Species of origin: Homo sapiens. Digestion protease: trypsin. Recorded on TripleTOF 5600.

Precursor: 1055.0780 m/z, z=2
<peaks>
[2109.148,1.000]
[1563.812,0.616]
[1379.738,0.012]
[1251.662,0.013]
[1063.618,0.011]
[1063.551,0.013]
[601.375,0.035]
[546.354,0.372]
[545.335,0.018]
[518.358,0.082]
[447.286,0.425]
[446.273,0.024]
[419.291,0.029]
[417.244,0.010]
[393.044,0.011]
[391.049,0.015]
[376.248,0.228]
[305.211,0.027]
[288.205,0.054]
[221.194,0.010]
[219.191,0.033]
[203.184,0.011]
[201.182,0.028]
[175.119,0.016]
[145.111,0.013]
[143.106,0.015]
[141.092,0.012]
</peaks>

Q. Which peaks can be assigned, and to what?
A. y1 = 175.119; y2 = 288.205; y3 = 417.244; y5 = 601.375; y11 = 1251.662; y15 = 1563.812; b1 = 376.248; b2 = 447.286; b3 = 546.354; b12 = 1379.738; a2 = 419.291; a3 = 518.358; precursor = 2109.148; cleaved tag = 305.211

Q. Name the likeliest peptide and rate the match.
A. (+304.21)-AAVPSGASTGIYEALELR, 99%